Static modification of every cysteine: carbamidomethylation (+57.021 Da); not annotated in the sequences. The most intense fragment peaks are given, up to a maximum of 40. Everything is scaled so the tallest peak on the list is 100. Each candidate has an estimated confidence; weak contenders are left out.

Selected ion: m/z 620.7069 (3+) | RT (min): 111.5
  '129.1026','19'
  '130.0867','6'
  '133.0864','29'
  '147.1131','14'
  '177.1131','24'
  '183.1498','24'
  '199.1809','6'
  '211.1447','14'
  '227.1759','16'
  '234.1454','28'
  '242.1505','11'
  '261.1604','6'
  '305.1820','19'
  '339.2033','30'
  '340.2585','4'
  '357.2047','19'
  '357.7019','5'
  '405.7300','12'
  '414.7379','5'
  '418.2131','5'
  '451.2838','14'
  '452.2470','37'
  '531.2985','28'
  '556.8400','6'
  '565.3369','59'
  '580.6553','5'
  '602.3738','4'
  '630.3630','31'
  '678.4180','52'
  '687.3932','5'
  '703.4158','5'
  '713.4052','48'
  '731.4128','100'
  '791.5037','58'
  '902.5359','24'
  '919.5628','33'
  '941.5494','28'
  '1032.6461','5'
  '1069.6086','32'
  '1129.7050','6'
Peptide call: KGMTLVTPLQLLLFASK
Confidence in the match: very strong, 99%
PTMs: none
Elemental formula: C87H150N20O22S
Calculated mass: 1859.0954 Da
Error: +1.8 ppm
Share of listed intensity explained: 92%
Backbone bonds with an ion: 13 of 16
Protein: ATP-dependent RNA helicase A (DHX9, Q08211)
Organism: Homo sapiens
Precursor neutral mass: 1859.099 Da
Interpreted peaks:
ion	m/z
y1-H2O	129.1026
y1-NH3	130.0867
y1	147.1131
internal-PL-CO	183.1498
internal-LL-CO	199.1809
internal-PL	211.1447
internal-LL	227.1759
y2	234.1454
internal-LQ	242.1505
internal-LF	261.1604
y3	305.1820
internal-PLQ	339.2033
internal-LLL	340.2585
b7-H2O²⁺	357.2047
b8-H2O²⁺	405.7300
b8²⁺	414.7379
b4	418.2131
y8-H2O²⁺	451.2838
y4	452.2470
b5	531.2985
y10-NH3²⁺	556.8400
y5	565.3369
a6	602.3738
b6	630.3630
y6	678.4180
a7	703.4158
b7-H2O	713.4052
b7	731.4128
y7	791.5037
y8-NH3	902.5359
y8	919.5628
b9	941.5494
y9	1032.6461
b10	1069.6086
y10	1129.7050

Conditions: Organism of origin: Homo sapiens. Sample conditions: treatment: SP1 motif DNA; method: label-free; digestion: trypsin and LysC. These are HCD spectra.